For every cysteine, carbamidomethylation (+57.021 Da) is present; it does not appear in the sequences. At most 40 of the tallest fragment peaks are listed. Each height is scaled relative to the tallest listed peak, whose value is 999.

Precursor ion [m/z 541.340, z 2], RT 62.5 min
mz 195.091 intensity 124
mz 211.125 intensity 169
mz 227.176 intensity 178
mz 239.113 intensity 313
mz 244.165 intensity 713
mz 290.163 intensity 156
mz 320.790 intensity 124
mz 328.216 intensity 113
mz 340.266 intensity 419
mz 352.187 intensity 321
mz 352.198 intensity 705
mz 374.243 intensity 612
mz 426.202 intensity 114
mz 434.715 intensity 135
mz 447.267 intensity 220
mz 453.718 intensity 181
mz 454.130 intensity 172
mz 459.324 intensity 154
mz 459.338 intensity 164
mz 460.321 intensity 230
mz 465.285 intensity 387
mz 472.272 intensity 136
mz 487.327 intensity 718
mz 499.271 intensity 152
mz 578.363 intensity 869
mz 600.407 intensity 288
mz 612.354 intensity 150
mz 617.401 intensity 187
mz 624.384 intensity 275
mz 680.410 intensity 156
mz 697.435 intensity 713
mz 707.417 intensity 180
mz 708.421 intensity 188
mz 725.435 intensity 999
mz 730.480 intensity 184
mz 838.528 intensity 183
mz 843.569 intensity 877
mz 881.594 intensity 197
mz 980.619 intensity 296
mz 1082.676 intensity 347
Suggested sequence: THILLFLPK
Posterior probability: 0.99
PTMs: none
Matched intensity: 65%
Bond coverage: 7 of 8
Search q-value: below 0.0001
Protein: Protein disulfide-isomerase (P4HB, P05307)
Residues: 257-265
Species: Bos taurus
Precursor neutral mass: 1080.665 Da
Order taken from the database: P8-K9
Annotated peaks: 244.17 is y2+, 617.40 is y5+, 730.48 is y6+, 843.57 is y7+, 980.62 is y8+, 239.11 is b2+, 352.20 is b3+, 465.29 is b4+, 578.36 is b5+, 725.44 is b6+, 838.53 is b7+, 447.27 is b4-H2O+, 707.42 is b6-H2O+, 697.44 is a6+, 227.18 is int. IL, 374.24 is int. LLF, 487.33 is int. ILLF

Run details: This sample is of Bos taurus origin. Digested with trypsin. Data were collected on timsTOF.